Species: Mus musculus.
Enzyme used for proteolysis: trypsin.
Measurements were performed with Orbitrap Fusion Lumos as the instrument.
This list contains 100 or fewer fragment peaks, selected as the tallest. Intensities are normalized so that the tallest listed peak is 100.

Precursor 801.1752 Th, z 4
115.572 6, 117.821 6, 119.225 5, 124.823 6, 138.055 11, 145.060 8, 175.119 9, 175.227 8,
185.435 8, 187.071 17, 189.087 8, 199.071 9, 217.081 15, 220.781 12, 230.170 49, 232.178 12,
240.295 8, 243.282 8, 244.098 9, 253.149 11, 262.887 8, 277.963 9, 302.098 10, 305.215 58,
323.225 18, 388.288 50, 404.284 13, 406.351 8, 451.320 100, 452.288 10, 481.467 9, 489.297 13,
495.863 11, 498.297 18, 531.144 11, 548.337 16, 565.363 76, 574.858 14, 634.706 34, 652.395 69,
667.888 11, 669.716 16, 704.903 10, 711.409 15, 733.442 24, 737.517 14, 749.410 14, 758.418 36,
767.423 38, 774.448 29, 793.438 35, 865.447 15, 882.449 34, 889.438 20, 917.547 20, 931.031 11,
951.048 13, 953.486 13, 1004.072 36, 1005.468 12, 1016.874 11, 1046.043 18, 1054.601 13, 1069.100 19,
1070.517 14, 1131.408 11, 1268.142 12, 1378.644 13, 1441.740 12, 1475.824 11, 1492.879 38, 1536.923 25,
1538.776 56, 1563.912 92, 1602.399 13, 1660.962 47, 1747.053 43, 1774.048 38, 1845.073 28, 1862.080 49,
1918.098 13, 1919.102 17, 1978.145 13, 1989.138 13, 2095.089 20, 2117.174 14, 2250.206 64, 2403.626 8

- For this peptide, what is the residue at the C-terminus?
  It is lysine (K).

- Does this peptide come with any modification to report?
  Yes, the peptide carries a TMTpro tag on the N-terminus, a TMTpro tag on K1 and a TMTpro tag on K22.

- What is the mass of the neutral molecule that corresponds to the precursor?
  The calculation (m/z − 1.00728) × 4 returns 3200.672 Da.

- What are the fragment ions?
  int. DAD: 302.098
whole tag: 305.215
y1: 451.320
b8^3+: 498.297
y2-NH3: 548.337
y2: 565.363
y3: 652.395
b1: 737.517
y4-H2O: 749.410
y4: 767.423
y5: 882.449
b13-NH3^2+: 951.048
y6: 953.486
b8: 1492.879
b9: 1563.912
b10: 1660.962
b11: 1774.048
b13: 1918.098
b13 M+1: 1919.102

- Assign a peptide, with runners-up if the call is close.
  (tmtpro)-K(tmtpro)TARPNSEAPLSGSEDADDSNK(tmtpro)
Assignment confidence: confident, 99%

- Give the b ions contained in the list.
  b1, b8, b9, b10, b11 and b13.

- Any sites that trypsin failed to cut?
  1, C-terminal to K1.

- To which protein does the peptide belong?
  Eukaryotic translation initiation factor 5B (Eif5b, Q05D44), residues 126 to 147.